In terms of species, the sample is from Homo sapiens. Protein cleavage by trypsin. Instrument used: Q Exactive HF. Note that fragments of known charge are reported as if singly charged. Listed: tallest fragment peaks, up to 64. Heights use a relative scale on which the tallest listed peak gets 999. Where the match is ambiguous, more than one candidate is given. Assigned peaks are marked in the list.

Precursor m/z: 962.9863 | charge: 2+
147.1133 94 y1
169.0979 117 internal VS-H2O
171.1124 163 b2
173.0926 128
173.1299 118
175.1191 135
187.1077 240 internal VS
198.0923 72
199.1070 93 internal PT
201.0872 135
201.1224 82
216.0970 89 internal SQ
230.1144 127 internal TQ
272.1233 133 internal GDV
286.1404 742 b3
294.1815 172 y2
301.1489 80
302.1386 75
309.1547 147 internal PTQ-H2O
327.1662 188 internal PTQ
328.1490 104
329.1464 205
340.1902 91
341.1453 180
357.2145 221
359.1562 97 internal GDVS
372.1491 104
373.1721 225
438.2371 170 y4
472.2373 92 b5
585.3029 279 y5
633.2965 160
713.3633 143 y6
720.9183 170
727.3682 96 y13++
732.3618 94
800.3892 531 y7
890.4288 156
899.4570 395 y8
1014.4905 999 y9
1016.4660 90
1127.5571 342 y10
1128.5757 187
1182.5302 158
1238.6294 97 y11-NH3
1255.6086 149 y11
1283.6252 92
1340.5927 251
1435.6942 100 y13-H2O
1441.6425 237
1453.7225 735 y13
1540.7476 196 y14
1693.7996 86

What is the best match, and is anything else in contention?
1) LGDVSPTQIDVSQFGSFK (prob. 0.99)

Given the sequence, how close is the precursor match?
The calculated m/z is 962.9862, so the error is +0.1 ppm.

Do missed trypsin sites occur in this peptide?
No, none.

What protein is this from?
Microtubule-associated protein 1B (MAP1B, P46821), residues 1497 to 1514.